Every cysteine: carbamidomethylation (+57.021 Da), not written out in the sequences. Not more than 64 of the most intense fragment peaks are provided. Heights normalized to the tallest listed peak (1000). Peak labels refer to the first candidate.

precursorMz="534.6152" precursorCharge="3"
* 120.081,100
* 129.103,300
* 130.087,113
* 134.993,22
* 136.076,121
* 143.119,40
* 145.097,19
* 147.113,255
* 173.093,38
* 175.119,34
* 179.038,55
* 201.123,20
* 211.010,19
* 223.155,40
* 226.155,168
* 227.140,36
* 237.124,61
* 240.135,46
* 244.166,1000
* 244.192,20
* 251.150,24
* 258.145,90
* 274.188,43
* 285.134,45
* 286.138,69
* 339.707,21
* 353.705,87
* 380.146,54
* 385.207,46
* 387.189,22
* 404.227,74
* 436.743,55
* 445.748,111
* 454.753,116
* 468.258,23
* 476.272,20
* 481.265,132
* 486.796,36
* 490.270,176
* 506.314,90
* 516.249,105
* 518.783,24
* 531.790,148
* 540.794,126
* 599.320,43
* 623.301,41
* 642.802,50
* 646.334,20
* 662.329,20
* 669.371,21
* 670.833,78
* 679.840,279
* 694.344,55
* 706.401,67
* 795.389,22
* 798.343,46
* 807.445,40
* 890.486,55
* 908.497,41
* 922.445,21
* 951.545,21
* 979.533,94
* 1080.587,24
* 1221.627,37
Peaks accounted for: 147.113 (y1 +K), 244.166 (y2 +P), 623.301 (y5 +TYD), 694.344 (y6 +A), 795.389 (y7 +T), 251.150 (b2 +HL), 706.401 (b6), 353.705 (b6(2+)), 807.445 (b7 +T), 404.227 (b7(2+)), 908.497 (b8 +T), 454.753 (b8(2+)), 979.533 (b9 +A), 490.270 (b9(2+)), 1080.587 (b10 +T), 540.794 (b10(2+)), 679.840 (b12(2+) +YD), 129.103 (y1-H2O), 130.087 (y1-NH3), 226.155 (y2-H2O), 227.140 (y2-NH3), 890.486 (b8-H2O), 445.748 (b8-H2O(2+)), 481.265 (b9-H2O(2+)), 531.790 (b10-H2O(2+)), 670.833 (b12-H2O(2+)), 223.155 (a2), 145.097 (int(TA-CO)), 173.093 (int(TA)), 380.146 (int(TYD)), 136.076 (immonium Y)
First choice: HLRGLETTATYDPK
Confidence: almost certain
Mods: none
Theoretical neutral mass: 1600.8209 Da
Matched intensity: 74%
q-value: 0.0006
Measured neutral mass: 1600.824 Da
Peptide ends: one end was not made by the enzyme

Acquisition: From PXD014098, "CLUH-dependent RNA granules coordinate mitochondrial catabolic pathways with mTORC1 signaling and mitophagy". This one is from Mus musculus. Sample conditions: material: primary hepatocytes; genotype: liver-specific Cluh knockout. Enzymatic digestion was performed using trypsin. Setup: Q Exactive, HCD.